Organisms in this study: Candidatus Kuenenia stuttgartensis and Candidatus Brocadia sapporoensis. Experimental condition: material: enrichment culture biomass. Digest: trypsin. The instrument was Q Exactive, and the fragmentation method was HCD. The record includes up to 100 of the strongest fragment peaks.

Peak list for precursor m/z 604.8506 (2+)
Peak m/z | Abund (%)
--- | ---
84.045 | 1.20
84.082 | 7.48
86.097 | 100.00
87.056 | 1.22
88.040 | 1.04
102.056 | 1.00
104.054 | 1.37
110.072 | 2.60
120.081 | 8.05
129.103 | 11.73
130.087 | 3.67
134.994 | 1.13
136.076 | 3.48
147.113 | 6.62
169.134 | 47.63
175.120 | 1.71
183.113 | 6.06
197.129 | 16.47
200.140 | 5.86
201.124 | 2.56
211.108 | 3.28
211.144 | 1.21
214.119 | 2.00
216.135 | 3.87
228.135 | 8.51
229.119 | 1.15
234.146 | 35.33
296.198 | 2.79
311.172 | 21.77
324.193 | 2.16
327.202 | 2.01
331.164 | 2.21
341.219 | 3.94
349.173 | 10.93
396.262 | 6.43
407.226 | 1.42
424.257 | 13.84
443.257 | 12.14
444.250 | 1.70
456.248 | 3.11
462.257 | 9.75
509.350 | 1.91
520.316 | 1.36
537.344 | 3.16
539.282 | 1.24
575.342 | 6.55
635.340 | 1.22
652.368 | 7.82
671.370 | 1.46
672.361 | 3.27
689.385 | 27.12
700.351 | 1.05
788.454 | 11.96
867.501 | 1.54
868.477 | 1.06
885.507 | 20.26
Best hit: [-17.0265]-QVIPVNLLDSK
Match probability: 99%
Mods: cyclisation to pyroglutamate on the N-terminus
Theoretical neutral mass: 1207.6812 Da
Share of listed intensity explained: 93%
Bonds covered: 9 of 10
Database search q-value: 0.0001
Measured neutral mass: 1207.687 Da
Residues the ladder does not order: Q1-V2
Matched peaks: a1 at 84.045, imm K-17 at 84.082, imm L/I at 86.097, imm N at 87.056, imm D at 88.040, y1-18 at 129.103, y1-17 at 130.087, y1 at 147.113, int PV-28 at 169.134, a2 at 183.113, int PV at 197.129, int NL-28 at 200.140, int LD-28 at 201.124, b2 at 211.108, int IP at 211.144, int VN at 214.119, y2-18 at 216.135, int NL at 228.135, int LD at 229.119, y2 at 234.146, a3 at 296.198, int PVN at 311.172, b3 at 324.193, int VNL at 327.202, y3-18 at 331.164, int NLL at 341.219, y3 at 349.173, int IPVN at 424.257, y8^2+ at 443.257, y4-18 at 444.250, int NLLD at 456.248, y4 at 462.257, b5 at 520.316, int PVNLL at 537.344, y5 at 575.342, int PVNLLD at 652.368, y6-18 at 671.370, y6-17 at 672.361, y6 at 689.385, y7 at 788.454, y8-18 at 867.501, y8-17 at 868.477, y8 at 885.507